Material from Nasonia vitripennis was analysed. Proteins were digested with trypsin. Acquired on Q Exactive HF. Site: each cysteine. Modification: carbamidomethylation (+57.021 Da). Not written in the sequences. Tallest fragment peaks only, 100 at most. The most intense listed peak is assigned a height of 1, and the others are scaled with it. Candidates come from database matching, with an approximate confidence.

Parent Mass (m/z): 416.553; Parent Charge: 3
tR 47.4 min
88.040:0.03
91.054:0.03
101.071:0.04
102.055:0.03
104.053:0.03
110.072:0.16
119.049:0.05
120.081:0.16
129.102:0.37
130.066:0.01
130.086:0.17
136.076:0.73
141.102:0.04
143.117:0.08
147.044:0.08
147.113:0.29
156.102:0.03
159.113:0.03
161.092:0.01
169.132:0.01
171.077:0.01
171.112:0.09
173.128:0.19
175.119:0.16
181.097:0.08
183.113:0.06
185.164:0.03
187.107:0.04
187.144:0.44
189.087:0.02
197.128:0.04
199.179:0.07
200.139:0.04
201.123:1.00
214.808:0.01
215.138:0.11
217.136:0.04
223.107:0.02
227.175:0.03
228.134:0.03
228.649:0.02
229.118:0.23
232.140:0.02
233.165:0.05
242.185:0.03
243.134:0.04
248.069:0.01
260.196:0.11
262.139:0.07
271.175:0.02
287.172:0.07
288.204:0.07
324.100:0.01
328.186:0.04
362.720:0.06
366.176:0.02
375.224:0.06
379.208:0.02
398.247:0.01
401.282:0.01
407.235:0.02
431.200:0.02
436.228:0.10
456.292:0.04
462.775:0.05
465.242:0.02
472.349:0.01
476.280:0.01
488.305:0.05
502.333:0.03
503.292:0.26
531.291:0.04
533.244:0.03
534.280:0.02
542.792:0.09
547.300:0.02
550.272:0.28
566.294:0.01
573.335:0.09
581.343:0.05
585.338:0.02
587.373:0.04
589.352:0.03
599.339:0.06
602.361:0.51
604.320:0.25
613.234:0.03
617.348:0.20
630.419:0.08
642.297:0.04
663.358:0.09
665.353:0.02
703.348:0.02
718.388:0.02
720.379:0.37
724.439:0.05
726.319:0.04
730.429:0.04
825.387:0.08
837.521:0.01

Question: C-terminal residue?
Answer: Lysine, K.

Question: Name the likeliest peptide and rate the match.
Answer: YCSLHDLVIK (prob. 0.99)

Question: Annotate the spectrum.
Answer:
ion	m/z
D immonium	88.040
H immonium	110.072
y1-H2O	129.102
y1-NH3	130.086
Y immonium	136.076
y1	147.113
y2-H2O	242.185
y2	260.196
b2	324.100
y6 2+	362.720
y8 2+	462.775
y4	472.349
y9-NH3 2+	534.280
y9 2+	542.792
y5	587.373
y6	724.439
y7	837.521
Likely co-fragmented peptide: IGINGFGR [z=2] - b2 171.112, y1 175.119, y2 232.140, y3 379.208, y4 436.228, y5 550.272, y6 663.358, y7 720.379